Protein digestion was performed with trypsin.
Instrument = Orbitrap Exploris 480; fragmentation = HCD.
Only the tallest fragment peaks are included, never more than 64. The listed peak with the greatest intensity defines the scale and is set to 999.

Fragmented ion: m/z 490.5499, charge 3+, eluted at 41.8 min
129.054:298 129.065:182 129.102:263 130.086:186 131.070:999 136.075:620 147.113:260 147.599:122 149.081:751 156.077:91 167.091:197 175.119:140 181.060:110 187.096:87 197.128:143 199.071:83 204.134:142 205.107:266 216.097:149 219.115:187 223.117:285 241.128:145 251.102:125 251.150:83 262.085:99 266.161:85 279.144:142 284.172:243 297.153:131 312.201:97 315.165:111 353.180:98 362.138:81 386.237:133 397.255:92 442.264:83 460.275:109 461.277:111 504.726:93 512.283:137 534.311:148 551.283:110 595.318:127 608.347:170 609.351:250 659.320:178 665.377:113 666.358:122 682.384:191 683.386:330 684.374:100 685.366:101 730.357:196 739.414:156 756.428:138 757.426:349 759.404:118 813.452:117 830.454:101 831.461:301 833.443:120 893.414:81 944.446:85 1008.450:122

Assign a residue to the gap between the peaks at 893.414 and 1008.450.
The spacing comes out at 115.036. That corresponds to aspartate (D), residue mass 115.027.

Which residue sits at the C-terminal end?
The residue is lysine (K).

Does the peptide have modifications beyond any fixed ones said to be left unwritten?
Yes, specifically oxidation on M3 and oxidation on M8.

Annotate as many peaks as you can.
147.113 -> y1+ | 284.172 -> y2+ | 397.255 -> y3+ | 512.283 -> y4+ | 659.320 -> y5+ | 730.357 -> y6+ | 893.414 -> y7+ | 1008.450 -> y8+ | 504.726 -> y8++ | 216.097 -> b2+ | 129.102 -> y1-H2O+ | 130.086 -> y1-NH3+ | 266.161 -> y2-H2O+ | 595.318 -> y5-CH4SO+ | 666.358 -> y6-CH4SO+ | 944.446 -> y8-CH4SO+ | 199.071 -> b2-NH3+ | 362.138 -> int. M[Oxidation]VD | 136.075 -> imm(Y)

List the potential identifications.
TNM[Oxidation]VDYAM[Oxidation]DIHK
Confidence in the match: firm
Runners-up: -

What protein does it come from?
Eukaryotic translation initiation factor 3 subunit E (AXG93_3960s1480, A0A176VI58), residues 48 to 59.

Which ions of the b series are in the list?
b2.

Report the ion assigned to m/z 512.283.
Ion: y4+. m/z: 512.283. Corresponds to the last 4 residues (DIHK), charge 1+.

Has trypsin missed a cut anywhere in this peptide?
No.